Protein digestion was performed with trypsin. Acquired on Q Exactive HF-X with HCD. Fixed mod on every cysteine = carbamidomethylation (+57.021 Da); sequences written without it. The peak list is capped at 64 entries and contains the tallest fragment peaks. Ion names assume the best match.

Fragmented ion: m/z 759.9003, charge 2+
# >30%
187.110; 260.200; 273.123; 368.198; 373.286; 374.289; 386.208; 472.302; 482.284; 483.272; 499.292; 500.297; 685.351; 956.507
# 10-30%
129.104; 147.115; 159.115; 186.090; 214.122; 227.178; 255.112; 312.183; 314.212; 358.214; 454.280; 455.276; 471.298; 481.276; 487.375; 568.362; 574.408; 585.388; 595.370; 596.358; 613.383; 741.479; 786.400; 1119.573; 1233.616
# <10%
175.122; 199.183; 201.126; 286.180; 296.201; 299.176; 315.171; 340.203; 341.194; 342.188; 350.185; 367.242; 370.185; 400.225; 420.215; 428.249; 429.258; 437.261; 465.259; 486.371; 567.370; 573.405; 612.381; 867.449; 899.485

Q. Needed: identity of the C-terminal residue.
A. R, arginine.

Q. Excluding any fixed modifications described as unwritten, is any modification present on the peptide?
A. None to report.

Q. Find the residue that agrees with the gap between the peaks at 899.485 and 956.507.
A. Here the gap is 57.022, a match for glycine (G) with its residue mass of 57.021.

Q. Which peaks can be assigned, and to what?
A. y1 = 175.122; y2 = 312.183; y5 = 685.351; y6 = 786.400; y7 = 899.485; y8 = 956.507; y9 = 1119.573; y10 = 1233.616; b2 = 187.110; b3 = 286.180; b4 = 400.225; a2 = 159.115

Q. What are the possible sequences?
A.
1. SVVNYGLTPFEHR (99%)

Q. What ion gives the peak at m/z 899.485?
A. At m/z 899.485: y7, corresponding to the last 7 residues (LTPFEHR), charge 1+.

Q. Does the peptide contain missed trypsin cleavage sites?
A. None.